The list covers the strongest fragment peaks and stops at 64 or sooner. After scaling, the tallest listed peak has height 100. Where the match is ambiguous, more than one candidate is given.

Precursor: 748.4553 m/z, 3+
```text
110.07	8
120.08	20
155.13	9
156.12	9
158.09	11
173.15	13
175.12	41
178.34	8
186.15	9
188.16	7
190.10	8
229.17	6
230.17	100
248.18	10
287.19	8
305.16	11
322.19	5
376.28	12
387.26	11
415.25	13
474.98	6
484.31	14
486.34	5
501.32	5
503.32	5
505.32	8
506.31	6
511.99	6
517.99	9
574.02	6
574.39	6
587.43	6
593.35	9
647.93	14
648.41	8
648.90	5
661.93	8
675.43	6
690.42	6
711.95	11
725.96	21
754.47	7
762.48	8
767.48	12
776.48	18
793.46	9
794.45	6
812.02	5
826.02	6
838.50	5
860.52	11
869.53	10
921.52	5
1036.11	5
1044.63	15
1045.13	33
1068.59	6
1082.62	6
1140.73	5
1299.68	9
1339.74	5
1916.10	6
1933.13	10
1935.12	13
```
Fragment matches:
mz,ion
175.12,y1 +R
322.19,y2 +F
506.31,y4 +AL
593.35,y5 +S
793.46,y7 +TV
921.52,y8 +Q
1068.59,y9 +F
1299.68,y12 +GSS
587.43,b1 +(tmt)-K(tmt)
661.93,b6²⁺
725.96,b7²⁺ +Q
776.48,b8²⁺ +T
826.02,b9²⁺ +V
869.53,b10²⁺ +S
158.09,y1-NH3
305.16,y2-NH3
767.48,b8-H2O²⁺
860.52,b10-H2O²⁺
120.08,imm. F
230.17,whole tag
Best match: (tmt)-K(tmt)K(tmt)GSSFQTVSALFR
Assignment confidence: secure, 99%
Modified residues: a TMT 6/10/11-plex tag on the N-terminus, a TMT 6/10/11-plex tag on K1 and a TMT 6/10/11-plex tag on K2 | Backbone bonds with an ion: 10 of 13 | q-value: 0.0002 | Order taken from the database: G3-S5, A11-L12

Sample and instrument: Sample origin: Homo sapiens. Lower extremity artery tissue from amputations; proteins digested and TMT6-labelled, pooled, analysed by LC-MS/MS on a TripleTOF 5600 with a 95 min gradient, two repeat injections. Sample details: material: lower extremity artery. Digestion protease: trypsin. Spectra were acquired by HCD fragmentation; the instrument was TripleTOF 5600.